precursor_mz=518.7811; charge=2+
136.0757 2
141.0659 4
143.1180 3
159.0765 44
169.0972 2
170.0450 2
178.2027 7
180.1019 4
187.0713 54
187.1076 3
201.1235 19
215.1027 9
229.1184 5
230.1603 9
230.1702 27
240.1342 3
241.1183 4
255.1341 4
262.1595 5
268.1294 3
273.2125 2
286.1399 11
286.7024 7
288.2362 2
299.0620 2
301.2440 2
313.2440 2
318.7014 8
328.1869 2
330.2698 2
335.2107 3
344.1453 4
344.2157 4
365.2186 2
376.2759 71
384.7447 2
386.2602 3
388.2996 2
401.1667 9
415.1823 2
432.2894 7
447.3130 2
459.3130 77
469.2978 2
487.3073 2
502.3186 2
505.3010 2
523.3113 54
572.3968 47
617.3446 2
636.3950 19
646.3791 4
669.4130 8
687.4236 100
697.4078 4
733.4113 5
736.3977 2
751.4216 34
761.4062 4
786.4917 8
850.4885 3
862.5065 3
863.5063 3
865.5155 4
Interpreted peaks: 687.4236: y4-CH4SO, 459.3130: y2-CH4SO, 376.2759: y1, 187.0713: b2, 523.3113: y2, 572.3968: y3-CH4SO, 159.0765: a2, 751.4216: y4, 230.1702: tag ion, 201.1235: DL-CO internal, 636.3950: y3, 286.1399: b3, 401.1667: b4, 215.1027: VD internal, 786.4917: y5-CH4SO, 229.1184: DL internal, 733.4113: y4-H2O, 187.1076: VD-CO internal, 268.1294: b3-H2O, 850.4885: y5, 328.1869: VDL internal, 505.3010: y2-H2O
Top hit: DAVDLM[Oxidation]K[TMT6plex] (confidence 0.99)
Modified residues: oxidation on M6 and a TMT 6/10/11-plex tag on K7; Mass error: +0.3 ppm; Explained intensity: 81%; Bonds covered: 5 of 6; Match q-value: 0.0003; Protein: Serine hydrolase BPHL (Bphl, Q8R164); Observed mass: 1035.548 Da

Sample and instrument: Organism(s): Mus musculus. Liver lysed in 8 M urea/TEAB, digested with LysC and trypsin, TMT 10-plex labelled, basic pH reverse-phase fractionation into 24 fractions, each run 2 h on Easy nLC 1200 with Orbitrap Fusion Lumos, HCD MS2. Enzymatic digestion was performed using trypsin. Spectra from Orbitrap Fusion Lumos, fragmentation method HCD.